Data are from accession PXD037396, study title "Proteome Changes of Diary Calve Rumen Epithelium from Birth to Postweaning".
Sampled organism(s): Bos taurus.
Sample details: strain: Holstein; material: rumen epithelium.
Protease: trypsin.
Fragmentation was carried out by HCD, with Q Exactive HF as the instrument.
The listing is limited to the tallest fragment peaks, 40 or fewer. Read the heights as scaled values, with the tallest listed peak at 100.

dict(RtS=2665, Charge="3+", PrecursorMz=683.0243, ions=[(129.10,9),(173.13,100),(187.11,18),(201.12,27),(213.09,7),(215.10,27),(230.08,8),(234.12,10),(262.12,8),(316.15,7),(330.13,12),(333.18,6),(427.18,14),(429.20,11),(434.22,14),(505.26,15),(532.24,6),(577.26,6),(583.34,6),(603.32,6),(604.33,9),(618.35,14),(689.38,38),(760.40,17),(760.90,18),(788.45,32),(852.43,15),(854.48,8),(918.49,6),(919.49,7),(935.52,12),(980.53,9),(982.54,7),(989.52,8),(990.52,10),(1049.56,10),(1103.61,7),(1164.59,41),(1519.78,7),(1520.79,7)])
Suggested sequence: VDVDVPDVDIKGPDWHLK (prob. 90%)
Formula: C93H143N23O29
Calculated mass: 2046.0422 Da
Mass error: +4.3 ppm
Matched intensity: 24%
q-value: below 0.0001
Protein match: AHNAK nucleoprotein (AHNAK, A0A3Q1NE82)
Protein positions: 1952-1969
Order not shown by the fragments: V1-D2, V3-D4, P6-I10, G12-D14, W15-K18
Assignments: 129.10 is y1-H2O, 187.11 is a2, 215.10 is b2, 429.20 is b4, 583.34 is y4, 760.40 is y13++, 760.90 is y13++ iso1, 852.43 is y7, 980.53 is y8, 1519.78 is y13, 1520.79 is y13 iso1
Another precursor seems to contribute: TVDNFVALATGEK [z=2] - 201.12 is b2, 316.15 is b3, 333.18 is y3, 434.22 is y4, 505.26 is y5, 577.26 is b5, 618.35 is y6, 689.38 is y7, 788.45 is y8, 935.52 is y9, 1049.56 is y10, 1164.59 is y11